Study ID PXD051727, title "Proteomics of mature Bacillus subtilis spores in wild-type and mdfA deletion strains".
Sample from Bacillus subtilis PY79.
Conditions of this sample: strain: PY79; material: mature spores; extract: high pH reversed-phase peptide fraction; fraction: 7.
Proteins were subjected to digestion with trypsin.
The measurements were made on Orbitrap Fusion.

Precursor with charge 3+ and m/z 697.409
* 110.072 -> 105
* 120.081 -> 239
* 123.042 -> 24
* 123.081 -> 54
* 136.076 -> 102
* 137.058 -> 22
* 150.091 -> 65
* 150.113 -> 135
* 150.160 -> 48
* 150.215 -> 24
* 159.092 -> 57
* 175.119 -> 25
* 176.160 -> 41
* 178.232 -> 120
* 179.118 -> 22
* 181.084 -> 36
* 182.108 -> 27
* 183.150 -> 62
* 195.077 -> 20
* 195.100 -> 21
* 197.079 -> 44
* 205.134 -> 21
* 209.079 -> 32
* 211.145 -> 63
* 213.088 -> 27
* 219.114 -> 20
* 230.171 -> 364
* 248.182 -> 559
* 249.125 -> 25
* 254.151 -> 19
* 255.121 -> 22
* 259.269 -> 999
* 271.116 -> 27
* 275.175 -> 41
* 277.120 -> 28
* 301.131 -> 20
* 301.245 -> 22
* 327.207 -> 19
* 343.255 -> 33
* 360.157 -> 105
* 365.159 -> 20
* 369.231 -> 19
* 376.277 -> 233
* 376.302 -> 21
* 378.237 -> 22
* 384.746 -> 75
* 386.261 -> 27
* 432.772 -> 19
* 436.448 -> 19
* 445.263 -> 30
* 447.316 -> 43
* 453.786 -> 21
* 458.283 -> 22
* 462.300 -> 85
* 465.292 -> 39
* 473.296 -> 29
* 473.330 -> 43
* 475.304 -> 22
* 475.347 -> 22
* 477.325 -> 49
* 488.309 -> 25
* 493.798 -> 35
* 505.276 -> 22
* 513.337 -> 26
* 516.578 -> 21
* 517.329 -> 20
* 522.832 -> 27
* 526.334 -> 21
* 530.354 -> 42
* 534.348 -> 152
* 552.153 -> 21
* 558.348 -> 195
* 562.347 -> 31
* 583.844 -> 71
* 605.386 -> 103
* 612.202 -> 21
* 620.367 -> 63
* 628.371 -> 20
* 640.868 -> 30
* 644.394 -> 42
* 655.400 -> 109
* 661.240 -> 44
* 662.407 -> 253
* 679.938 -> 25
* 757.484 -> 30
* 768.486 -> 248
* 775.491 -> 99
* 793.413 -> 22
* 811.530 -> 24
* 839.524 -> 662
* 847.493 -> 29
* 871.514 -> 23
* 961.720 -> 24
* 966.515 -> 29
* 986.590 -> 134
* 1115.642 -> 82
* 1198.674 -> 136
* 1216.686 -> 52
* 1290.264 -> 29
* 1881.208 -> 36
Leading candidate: (tmt)-TNLPLAFETVIGAGTK(tmt) (confidence 90%)
Theoretical neutral mass: 2089.2189 Da
Matched intensity: 43%
Bond coverage: 14 of 15
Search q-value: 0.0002
Taxon: Bacillus subtilis
Residues whose order the peaks leave open: T1-N2
Assignments:
mz,ion
120.08,Imm-F
230.17,cleaved tag
376.28,y(1)
445.26,b(2)
477.33,y(2)
488.31,y(8)^2+
530.35,a(3)
534.35,y(3)
558.35,b(3)
605.39,y(4)
644.39,y(5)-H2O
655.40,b(4)
662.41,y(5)
757.48,y(6)-H2O
768.49,b(5)
775.49,y(6)
811.53,a(6)
839.52,b(6)
871.51,y(15)-H2O^2+
986.59,b(7)
1115.64,b(8)
1198.67,b(9)-H2O
1216.69,b(9)